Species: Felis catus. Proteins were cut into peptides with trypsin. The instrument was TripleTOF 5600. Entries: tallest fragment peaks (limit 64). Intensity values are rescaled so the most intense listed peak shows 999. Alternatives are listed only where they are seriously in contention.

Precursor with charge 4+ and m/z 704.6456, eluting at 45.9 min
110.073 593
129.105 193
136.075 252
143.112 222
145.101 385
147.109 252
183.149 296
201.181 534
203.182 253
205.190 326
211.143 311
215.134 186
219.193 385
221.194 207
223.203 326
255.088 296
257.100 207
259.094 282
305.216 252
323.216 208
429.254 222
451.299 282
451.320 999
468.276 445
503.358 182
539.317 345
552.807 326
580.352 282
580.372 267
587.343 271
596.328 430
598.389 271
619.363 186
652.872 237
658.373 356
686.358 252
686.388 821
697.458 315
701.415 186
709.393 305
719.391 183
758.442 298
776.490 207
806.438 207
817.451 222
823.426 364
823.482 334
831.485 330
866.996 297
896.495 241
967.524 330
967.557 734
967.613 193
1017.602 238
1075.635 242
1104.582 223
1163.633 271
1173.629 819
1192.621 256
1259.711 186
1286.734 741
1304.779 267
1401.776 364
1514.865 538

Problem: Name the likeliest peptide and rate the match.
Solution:
#1 [iTRAQ8plex]-YAFPLAHSLPIFAFLNEEK[iTRAQ8plex], probability 99%

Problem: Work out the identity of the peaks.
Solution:
m/z 110.073: Imm-H
m/z 136.075: Imm-Y
m/z 183.149: int(PL-CO)
m/z 211.143: int(PL)
m/z 259.094: int(EE)
m/z 429.254: int(AFPL)
m/z 451.320: y1
m/z 468.276: b1
m/z 539.317: b2
m/z 552.807: b7++
m/z 580.352: y2
m/z 596.328: b8++
m/z 652.872: b9++
m/z 686.388: b3
m/z 709.393: y3
m/z 831.485: b12++
m/z 866.996: b13++
m/z 967.557: b6
m/z 1173.629: b8-H2O
m/z 1286.734: b9-H2O
m/z 1401.776: b10
m/z 1514.865: b11

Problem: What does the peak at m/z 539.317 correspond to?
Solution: m/z 539.317 is b2: the first 2 residues (YA), charge 1+.

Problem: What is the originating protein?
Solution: Myotubularin (MTM1, A0ABI7VRA0), residues 195 to 213.